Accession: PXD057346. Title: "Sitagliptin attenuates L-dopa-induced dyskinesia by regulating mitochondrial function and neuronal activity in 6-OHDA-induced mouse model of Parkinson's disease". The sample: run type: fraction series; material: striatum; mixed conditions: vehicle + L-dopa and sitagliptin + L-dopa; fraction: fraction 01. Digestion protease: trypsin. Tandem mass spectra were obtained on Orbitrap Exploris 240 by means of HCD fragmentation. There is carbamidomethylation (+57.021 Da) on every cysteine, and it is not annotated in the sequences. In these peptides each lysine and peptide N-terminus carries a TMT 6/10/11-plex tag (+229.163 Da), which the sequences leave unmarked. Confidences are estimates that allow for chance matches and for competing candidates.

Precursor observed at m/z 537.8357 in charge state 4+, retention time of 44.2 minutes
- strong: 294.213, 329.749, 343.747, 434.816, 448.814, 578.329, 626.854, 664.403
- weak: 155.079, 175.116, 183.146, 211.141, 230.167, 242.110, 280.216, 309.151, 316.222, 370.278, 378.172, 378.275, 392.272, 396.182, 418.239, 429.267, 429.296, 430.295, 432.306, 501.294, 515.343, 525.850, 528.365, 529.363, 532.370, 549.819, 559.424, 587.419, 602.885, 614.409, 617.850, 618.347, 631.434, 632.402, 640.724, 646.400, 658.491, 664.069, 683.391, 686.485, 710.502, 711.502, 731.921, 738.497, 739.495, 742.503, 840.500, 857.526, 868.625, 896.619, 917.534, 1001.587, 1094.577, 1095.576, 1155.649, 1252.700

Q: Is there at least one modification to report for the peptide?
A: The answer is no.

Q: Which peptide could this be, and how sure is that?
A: KVPLPGPGSPEVKR
Estimated confidence: almost certain, 99%

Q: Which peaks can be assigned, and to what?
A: PG internal at 155.079, y1 at 175.116, PL-CO internal at 183.146, PL internal at 211.141, whole tag at 230.167, PGS internal at 242.110, b1^2 at 294.213, PGPG internal at 309.151, y3^2 at 316.222, b2^2 at 343.747, b3^2 at 392.272, PGPGS internal at 396.182, y10^3 at 418.239, y5^2 at 429.267, b4^2 at 448.814, y7^2 at 501.294, y2-NH3 at 515.343, b6^2 at 525.850, y2 at 532.370, y8^2 at 549.819, a1 at 559.424, y9^2 at 578.329, b1 at 587.419, b8^2 at 602.885, y3-NH3 at 614.409, y10-H2O^2 at 617.850, y10-NH3^2 at 618.347, y10^2 at 626.854, y3 at 631.434, b9^2 at 646.400, a2 at 658.491, y11^2 at 683.391, b2 at 686.485, y12^2 at 731.921, y5-NH3 at 840.500, y5 at 857.526, a4 at 868.625, b4 at 896.619, y7 at 1001.587, y9 at 1155.649, y10 at 1252.700